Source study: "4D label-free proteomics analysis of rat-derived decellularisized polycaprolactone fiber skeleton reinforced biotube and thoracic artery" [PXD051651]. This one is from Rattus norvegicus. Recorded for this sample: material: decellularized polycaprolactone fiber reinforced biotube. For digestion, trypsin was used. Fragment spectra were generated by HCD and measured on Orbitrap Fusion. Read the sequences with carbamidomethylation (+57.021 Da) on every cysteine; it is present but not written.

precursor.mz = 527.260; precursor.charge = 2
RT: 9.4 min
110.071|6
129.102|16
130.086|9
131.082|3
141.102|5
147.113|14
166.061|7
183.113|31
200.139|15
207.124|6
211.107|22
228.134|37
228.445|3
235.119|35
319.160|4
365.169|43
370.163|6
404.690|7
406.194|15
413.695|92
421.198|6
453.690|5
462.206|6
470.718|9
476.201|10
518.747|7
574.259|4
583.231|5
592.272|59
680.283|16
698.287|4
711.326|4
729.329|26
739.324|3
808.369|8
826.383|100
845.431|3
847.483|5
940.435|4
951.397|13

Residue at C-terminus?
Lysine, symbol K.

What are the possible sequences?
LNPHWSGDK
Estimated confidence: very high, 99%

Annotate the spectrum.
ion	m/z
H immonium	110.07
y1-H2O	129.10
y1-NH3	130.09
y1	147.11
a2	200.14
int. PH-CO	207.12
b2-NH3	211.11
b2	228.13
int. PH	235.12
y3	319.16
y6²⁺	365.17
y7-H2O²⁺	404.69
y4	406.19
y7²⁺	413.70
int. PHW	421.20
y8-NH3²⁺	462.21
y8²⁺	470.72
p-NH3²⁺	518.75
y5-H2O	574.26
y5	592.27
y6-H2O	711.33
y6	729.33
y7-H2O	808.37
y7	826.38
y8	940.44

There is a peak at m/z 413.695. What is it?
m/z 413.695 is y7²⁺: the last 7 residues (PHWSGDK), charge 2+.